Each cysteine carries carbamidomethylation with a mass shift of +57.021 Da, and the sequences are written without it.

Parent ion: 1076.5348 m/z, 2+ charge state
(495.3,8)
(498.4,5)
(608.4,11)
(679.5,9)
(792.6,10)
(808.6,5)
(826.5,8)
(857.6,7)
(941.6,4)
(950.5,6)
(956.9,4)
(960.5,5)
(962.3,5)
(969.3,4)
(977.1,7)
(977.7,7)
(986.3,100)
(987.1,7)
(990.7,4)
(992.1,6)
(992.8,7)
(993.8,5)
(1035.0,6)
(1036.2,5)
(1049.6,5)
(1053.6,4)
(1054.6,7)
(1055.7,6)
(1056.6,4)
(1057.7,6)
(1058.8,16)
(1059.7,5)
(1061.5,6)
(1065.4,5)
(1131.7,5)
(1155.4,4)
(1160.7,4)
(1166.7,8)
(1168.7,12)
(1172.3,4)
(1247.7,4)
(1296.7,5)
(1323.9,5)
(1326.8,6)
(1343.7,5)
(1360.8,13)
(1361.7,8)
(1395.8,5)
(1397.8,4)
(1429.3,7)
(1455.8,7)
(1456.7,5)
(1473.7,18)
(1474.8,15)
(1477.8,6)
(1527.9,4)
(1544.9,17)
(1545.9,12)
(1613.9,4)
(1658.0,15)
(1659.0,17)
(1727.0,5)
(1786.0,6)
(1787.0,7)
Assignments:
* 495.3 = y4
* 608.4 = y5
* 679.5 = y6
* 792.6 = y7
* 992.8 = y9
* 1166.7 = y11
* 1326.8 = y12
* 1397.8 = y13
* 1613.9 = y15
* 1727.0 = y16
* 826.5 = b9
* 1160.7 = b12
* 1247.7 = b13
* 1360.8 = b14
* 1473.7 = b15
* 1544.9 = b16
* 1658.0 = b17
* 1786.0 = b18
* 808.6 = b9-H2O
* 1455.8 = b15-H2O
* 993.8 = y9 isotope
* 1361.7 = b14 isotope
* 1456.7 = b15-H2O isotope
* 1474.8 = b15 isotope
* 1545.9 = b16 isotope
* 1659.0 = b17 isotope
* 1787.0 = b18 isotope
Peptide candidates: {"GPSIALDTACSSSLLALQNAY": "99%"}
Mods: only the fixed ones
Precursor mass error: +1.5 ppm
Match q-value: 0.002
From protein: Fatty acid synthase (Fasn, P19096)
Specificity: one end was not made by the enzyme

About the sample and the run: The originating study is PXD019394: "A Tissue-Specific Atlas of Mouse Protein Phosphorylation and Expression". Origin (species): Mus musculus. Conditions of this sample: run type: fraction series; material: brain; extract: whole proteome, in-gel tryptic digest; fraction: 2. Digest: trypsin. Spectra were acquired by CID fragmentation; the instrument was LTQ Orbitrap. Expect fragment mass errors of up to 0.5 m/z.